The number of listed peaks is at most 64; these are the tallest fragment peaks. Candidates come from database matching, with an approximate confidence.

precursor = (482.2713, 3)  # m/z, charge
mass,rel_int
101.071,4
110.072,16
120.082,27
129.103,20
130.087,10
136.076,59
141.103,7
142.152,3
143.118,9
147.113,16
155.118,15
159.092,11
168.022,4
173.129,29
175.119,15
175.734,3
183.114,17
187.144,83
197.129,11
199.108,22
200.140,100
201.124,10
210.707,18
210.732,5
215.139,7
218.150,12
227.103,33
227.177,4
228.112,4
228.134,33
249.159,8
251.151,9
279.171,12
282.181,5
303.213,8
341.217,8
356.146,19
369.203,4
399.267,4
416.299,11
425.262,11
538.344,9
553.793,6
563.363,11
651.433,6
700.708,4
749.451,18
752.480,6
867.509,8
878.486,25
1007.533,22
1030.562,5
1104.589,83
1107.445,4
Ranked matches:
1) NLIPEEWFIRK 99%
Modified residues: none; Calculated mass: 1443.7874 Da; Bond coverage: 9 of 10; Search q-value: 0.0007; Measured neutral mass: 1443.792 Da; Residues whose order the peaks leave open: N1-L2
Annotation: y1 147.113, y2 303.213, y3 416.299, y4 563.363, y5 749.451, y6 878.486, y7 1007.533, y8 1104.589, b2 228.134, b3 341.217, y1-H2O 129.103, y1-NH3 130.087, y3-NH3 399.267, a2 200.140, int. PE-CO 199.108, int. PE 227.103, int. LI 227.177, int. PEE 356.146, imm(F) 120.082, imm(W) 159.092

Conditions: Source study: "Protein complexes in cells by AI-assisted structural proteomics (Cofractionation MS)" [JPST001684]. Taxonomy: Bacillus subtilis subsp. subtilis str. 168. Recorded for this sample: strain: 168. Protease used: trypsin. Instrument = Q Exactive.